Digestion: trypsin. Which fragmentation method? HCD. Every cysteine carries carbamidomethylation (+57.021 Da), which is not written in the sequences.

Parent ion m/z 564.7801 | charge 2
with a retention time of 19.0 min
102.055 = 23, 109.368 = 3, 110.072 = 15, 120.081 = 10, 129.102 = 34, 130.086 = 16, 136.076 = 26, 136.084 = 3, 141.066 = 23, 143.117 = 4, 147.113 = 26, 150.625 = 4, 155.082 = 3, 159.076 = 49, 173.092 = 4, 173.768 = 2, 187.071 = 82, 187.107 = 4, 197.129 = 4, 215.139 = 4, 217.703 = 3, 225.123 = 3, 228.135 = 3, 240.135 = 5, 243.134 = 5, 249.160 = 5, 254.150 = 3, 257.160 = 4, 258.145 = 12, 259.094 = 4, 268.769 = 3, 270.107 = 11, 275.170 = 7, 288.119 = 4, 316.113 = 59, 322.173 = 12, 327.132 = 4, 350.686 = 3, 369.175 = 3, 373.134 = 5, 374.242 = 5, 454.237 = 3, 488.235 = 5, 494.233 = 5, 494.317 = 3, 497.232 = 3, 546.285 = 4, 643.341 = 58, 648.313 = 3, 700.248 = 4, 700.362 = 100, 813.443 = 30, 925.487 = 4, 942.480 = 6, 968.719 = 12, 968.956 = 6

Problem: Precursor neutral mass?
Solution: The neutral mass is 1127.546 Da, from (m/z − 1.00728) × 2.

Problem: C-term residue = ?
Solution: Lysine, K.

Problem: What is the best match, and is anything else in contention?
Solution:
1. GEELGPGN[+0.9840]VQK (confidence 99%)

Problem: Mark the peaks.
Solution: immonium E 102.055 | y1-H2O 129.102 | y1-NH3 130.086 | y1 147.113 | internal GP 155.082 | a2 159.076 | b2 187.071 | internal EL-CO 215.139 | internal EL-H2O 225.123 | internal VQ 228.135 | internal EL 243.134 | y2-H2O 257.160 | y2-NH3 258.145 | internal EE 259.094 | internal PGN[+0.9840] 270.107 | y2 275.170 | a3 288.119 | b3 316.113 | y6++ 322.173 | internal GPGN[+0.9840] 327.132 | y7++ 350.686 | internal PGN[+0.9840]V 369.175 | y3 374.242 | internal PGN[+0.9840]VQ 497.232 | y5 546.285 | y6 643.341 | y7 700.362 | y8 813.443 | y9 942.480

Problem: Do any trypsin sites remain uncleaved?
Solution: It has none.

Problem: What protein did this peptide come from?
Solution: Mitochondrial carrier homolog 2 (MTCH2, Q9Y6C9), residues 101 to 111.